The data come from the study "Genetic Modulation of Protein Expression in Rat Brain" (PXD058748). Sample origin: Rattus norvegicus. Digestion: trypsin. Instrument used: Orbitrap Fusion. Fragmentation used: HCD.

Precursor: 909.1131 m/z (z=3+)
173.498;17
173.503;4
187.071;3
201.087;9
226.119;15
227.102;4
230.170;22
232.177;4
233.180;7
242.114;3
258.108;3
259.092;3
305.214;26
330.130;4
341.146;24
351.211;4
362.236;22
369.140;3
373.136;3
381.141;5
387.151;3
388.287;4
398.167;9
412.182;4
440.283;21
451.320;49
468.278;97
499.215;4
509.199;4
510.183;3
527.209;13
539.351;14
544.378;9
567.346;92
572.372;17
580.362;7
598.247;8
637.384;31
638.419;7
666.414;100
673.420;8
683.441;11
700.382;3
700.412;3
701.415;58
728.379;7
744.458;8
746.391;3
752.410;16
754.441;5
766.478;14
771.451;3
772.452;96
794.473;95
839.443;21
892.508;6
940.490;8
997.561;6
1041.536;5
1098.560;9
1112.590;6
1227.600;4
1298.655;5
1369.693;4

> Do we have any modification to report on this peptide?
Yes. Modification entry: a TMTpro tag on the N-terminus and a TMTpro tag on K21.

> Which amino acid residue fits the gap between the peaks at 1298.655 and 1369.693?
The peaks are 71.038 apart, matching alanine (A) with residue mass 71.037.

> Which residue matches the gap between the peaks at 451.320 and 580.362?
It works out to 129.042, which fits glutamate (E) (residue mass 129.043).

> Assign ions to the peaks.
451.320 = y1, 580.362 = y2, 637.384 = y3, 752.410 = y4, 839.443 = y5, 940.490 = y6, 1041.536 = y7, 1098.560 = y8, 1227.600 = y9, 362.236 = b1, 572.372 = b3, 701.415 = b4, 772.452 = b5, 997.561 = b7, 1112.590 = b8, 1298.655 = b10, 1369.693 = b11, 754.441 = b5-H2O, 544.378 = a3, 673.420 = a4, 744.458 = a5, 258.108 = internal GEA, 330.130 = internal EAE, 341.146 = internal PQD, 373.136 = internal DGEA, 387.151 = internal GEAE, 398.167 = internal PQDG, 412.182 = internal APQD, 527.209 = internal PQDGE, 598.247 = internal PQDGEA, 305.214 = tag ion

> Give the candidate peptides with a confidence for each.
1. (tmtpro)-GPLEAPQDGEAEEGTTSDGEK(tmtpro) - 99%